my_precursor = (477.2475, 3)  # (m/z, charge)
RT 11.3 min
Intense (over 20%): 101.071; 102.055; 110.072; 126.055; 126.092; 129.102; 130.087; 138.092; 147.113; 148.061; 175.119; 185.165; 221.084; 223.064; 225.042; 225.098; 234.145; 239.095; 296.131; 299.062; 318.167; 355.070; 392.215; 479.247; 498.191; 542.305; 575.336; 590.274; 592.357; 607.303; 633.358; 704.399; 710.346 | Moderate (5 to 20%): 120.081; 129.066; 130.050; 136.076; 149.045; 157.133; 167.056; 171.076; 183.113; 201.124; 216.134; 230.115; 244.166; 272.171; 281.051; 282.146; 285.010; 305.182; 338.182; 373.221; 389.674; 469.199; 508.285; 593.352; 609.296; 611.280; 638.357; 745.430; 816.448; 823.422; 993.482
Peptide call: VISHASDLQSSASK - 99%
Molecular formula: C59H100N18O23; Theoretical neutral mass: 1428.7209 Da; Error: -0.1 ppm; Share of listed intensity explained: 36%; Bonds covered: 10 of 13; Organism: Drosophila melanogaster; Residues whose order the peaks leave open: V1-I2, S3-H4, S6-D7
Labelled peaks:
101.07 imm(Q)
110.07 imm(H)
129.10 y1-H2O
130.09 y1-NH3
147.11 y1
185.17 a2
216.13 y2-H2O
234.15 y2
305.18 y3
338.18 int ISH
392.22 y4
479.25 y5
508.29 b5
590.27 y6-NH3
607.30 y6
609.30 y12^2
710.35 b7
823.42 b8
993.48 y10

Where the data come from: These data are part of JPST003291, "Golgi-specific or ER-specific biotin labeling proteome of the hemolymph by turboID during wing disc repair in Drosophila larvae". The analysed material came from Drosophila melanogaster. Cleaved with trypsin. Mass spectrometer Q Exactive, fragmentation HCD.